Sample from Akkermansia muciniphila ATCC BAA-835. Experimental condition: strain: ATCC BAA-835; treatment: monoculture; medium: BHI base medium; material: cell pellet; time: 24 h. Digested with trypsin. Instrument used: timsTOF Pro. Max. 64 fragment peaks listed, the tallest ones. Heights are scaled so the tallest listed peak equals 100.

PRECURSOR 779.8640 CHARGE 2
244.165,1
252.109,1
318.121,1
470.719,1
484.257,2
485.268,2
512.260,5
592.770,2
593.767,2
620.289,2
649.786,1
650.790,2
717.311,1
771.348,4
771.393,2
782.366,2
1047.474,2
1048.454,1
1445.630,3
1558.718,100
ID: LFNHPTNDVWC(+57.02)R
Match confidence: 90%
Mods: carbamidomethylation on C11
Chemical formula: C69H99N21O19S
Theoretical neutral mass: 1557.7147 Da
Matched intensity: 88%
Bonds covered: 5 of 11
Order not shown by the fragments: P5-D8, V9-R12
What each peak is:
| m/z | ion |
|---|---|
| 620.289 | y4 |
| 1047.474 | y8 |
| 592.770 | y9²⁺ |
| 649.786 | y10²⁺ |
| 1445.630 | y11 |
| 512.260 | b4 |
| 318.121 | y2-NH3 |
| 717.311 | y5-H2O |
| 771.348 | precursor-NH3²⁺ |
| 1558.718 | precursor |